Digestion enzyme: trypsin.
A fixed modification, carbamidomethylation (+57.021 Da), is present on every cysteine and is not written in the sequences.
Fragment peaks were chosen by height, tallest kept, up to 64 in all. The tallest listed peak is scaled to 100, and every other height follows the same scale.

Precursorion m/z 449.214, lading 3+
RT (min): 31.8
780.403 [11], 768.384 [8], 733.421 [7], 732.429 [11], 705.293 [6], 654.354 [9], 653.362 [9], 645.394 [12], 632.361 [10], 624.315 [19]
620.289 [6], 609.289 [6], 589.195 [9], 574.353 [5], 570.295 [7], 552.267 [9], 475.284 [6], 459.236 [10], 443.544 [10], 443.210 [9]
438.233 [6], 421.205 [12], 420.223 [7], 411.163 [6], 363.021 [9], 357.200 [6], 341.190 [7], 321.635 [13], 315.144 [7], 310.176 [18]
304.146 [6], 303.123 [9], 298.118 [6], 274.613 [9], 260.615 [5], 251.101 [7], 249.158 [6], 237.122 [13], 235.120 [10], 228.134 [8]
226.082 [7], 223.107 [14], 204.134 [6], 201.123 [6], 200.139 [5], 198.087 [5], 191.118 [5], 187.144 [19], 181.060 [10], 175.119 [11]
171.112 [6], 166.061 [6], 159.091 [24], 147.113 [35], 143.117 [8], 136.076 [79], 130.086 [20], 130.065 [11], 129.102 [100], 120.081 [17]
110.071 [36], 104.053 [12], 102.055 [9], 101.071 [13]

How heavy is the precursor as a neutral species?
Neutral mass = 3 × (m/z − 1.00728) = 1344.620 Da.

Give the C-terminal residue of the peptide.
Lysine, symbol K.

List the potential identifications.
{"QNGEHGVWQYK": "99%"}

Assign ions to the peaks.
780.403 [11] [y6], 768.384 [8] [?], 733.421 [7] [?], 732.429 [11] [?], 705.293 [6] [b7-NH3], 654.354 [9] [?], 653.362 [9] [?], 645.394 [12] [?], 632.361 [10] [?], 624.315 [19] [y4]
620.289 [6] [?], 609.289 [6] [y10++], 589.195 [9] [?], 574.353 [5] [?], 570.295 [7] [?], 552.267 [9] [y9++], 475.284 [6] [?], 459.236 [10] [y7++], 443.544 [10] [p-H2O+++ isotope], 443.210 [9] [p-H2O+++]
438.233 [6] [y3], 421.205 [12] [y3-NH3], 420.223 [7] [y3-H2O], 411.163 [6] [b4-H2O], 363.021 [9] [?], 357.200 [6] [?], 341.190 [7] [?], 321.635 [13] [?], 315.144 [7] [int. WQ], 310.176 [18] [y2]
304.146 [6] [y4-NH3++], 303.123 [9] [b6-H2O++], 298.118 [6] [?], 274.613 [9] [b5-H2O++], 260.615 [5] [?], 251.101 [7] [?], 249.158 [6] [?], 237.122 [13] [?], 235.120 [10] [?], 228.134 [8] [?]
226.082 [7] [b2-NH3], 223.107 [14] [?], 204.134 [6] [?], 201.123 [6] [?], 200.139 [5] [?], 198.087 [5] [?], 191.118 [5] [?], 187.144 [19] [?], 181.060 [10] [?], 175.119 [11] [?]
171.112 [6] [?], 166.061 [6] [?], 159.091 [24] [W immonium], 147.113 [35] [y1], 143.117 [8] [?], 136.076 [79] [Y immonium], 130.086 [20] [y1-NH3], 130.065 [11] [?], 129.102 [100] [y1-H2O], 120.081 [17] [?]
110.071 [36] [H immonium], 104.053 [12] [?], 102.055 [9] [E immonium], 101.071 [13] [a1]

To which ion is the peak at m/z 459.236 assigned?
The signal at m/z 459.236 is annotated y7++: the last 7 residues (HGVWQYK), charge 2+.